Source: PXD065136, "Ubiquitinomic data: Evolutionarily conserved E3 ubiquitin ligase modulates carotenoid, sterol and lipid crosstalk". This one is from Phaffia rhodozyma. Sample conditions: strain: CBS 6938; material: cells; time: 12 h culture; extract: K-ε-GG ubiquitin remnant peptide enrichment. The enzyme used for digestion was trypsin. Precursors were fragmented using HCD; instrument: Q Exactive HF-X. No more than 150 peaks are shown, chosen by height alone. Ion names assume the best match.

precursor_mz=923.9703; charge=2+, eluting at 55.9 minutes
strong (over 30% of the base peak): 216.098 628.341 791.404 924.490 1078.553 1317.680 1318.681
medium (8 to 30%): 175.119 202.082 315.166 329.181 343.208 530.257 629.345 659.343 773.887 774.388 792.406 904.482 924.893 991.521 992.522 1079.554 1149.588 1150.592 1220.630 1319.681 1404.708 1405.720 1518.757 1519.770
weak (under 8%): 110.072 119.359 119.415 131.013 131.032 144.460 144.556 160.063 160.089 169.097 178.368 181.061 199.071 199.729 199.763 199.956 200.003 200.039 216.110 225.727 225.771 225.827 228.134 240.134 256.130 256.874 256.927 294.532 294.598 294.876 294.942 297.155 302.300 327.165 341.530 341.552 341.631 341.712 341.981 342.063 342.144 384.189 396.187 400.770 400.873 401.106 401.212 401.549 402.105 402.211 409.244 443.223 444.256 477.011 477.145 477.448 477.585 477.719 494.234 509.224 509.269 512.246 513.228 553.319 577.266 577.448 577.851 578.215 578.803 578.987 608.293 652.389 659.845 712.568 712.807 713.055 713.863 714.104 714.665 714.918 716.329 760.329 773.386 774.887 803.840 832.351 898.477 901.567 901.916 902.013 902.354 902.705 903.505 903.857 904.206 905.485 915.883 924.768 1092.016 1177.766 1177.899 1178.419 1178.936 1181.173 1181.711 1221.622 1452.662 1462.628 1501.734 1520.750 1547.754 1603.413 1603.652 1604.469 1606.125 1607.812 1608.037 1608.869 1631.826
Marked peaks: 169.097 = int. PA, 175.119 = y1+, 199.071 = b2-NH3+, 202.082 = int. NS, 216.098 = b2+, 228.134 = int. LN, 240.134 = int. PAA, 256.130 = int. SPA, 297.155 = int. LNS-H2O, 315.166 = int. LNS, 327.165 = int. SPAA, 329.181 = b3+, 343.208 = y3+, 443.223 = b4+, 444.256 = y4+, 512.246 = b5-H2O+, 513.228 = b5-NH3+, 530.257 = b5+, 628.341 = y6+, 629.345 = y6+ M+1, 659.343 = y13++, 659.845 = y13++ M+1, 791.404 = y7+, 792.406 = y7+ M+1, 904.482 = y8+, 905.485 = y8+ M+1, 991.521 = y9+, 992.522 = y9+ M+1, 1078.553 = y10+, 1079.554 = y10+ M+1, 1149.588 = y11+, 1150.592 = y11+ M+1, 1220.630 = y12+, 1317.680 = y13+, 1318.681 = y13+ M+1, 1319.681 = y13+ M+2, 1404.708 = y14+, 1405.720 = y14+ M+1, 1501.734 = y15-NH3+, 1518.757 = y15+, 1519.770 = y15+ M+1, 1631.826 = y16+
Match: SQLNSPAASSIYPSTPAR (0.99)
Modifications: none; Formula: C79H127N23O28; Mass error: +2.1 ppm; Matched intensity: 59%; Backbone bonds with an ion: 14 of 17; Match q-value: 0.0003; Protein's organism: Phaffia rhodozyma